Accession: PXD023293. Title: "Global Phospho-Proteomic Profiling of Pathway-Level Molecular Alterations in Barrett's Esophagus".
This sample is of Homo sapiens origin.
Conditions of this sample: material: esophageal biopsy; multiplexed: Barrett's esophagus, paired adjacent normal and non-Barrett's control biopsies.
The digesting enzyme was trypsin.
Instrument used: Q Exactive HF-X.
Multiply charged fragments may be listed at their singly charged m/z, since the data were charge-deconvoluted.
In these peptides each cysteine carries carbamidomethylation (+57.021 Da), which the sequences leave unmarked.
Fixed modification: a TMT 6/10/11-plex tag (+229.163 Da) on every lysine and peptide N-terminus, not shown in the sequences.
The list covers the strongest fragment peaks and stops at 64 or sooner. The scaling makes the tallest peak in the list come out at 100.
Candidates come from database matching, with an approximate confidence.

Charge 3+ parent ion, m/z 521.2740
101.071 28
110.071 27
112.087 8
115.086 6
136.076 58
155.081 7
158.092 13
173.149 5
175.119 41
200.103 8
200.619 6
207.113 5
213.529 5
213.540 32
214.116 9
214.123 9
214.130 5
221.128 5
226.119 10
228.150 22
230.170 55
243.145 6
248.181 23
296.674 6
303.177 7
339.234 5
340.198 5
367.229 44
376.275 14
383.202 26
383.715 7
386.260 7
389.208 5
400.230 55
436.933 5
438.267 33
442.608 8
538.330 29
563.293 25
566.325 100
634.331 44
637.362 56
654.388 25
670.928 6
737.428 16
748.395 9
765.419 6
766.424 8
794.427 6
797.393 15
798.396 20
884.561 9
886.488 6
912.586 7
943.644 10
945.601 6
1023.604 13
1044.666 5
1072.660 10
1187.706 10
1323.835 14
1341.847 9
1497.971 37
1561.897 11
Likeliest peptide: HAQAQYAYPGAR, probability 0.99
Modified residues: only the fixed ones
Elemental formula: C67[13C]4H105N20[15N]O19
Calculated mass: 1560.8000 Da
Matched intensity: 65%
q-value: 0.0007
Protein match: Nidogen-2 (NID2, Q14112)
Protein positions: 946-957
Taxon: Homo sapiens
Measured neutral mass: 1560.800 Da
Annotation: 101.07 (Imm-Q) | 110.07 (Imm-H) | 112.09 (Imm-R-NH3) | 136.08 (Imm-Y) | 155.08 (PG internal) | 158.09 (y_1-NH3) | 175.12 (y_1) | 200.10 (AQ internal) | 200.62 (y_4²⁺) | 226.12 (PGA internal) | 230.17 (intact tag) | 303.18 (y_3) | 339.23 (a_1) | 367.23 (b_1) | 383.20 (y_4-NH3) | 400.23 (y_4) | 438.27 (b_2) | 538.33 (a_3) | 563.29 (y_5) | 566.33 (b_3) | 634.33 (y_6) | 637.36 (b_4) | 737.43 (a_5) | 748.40 (b_5-NH3) | 765.42 (b_5) | 797.39 (y_7)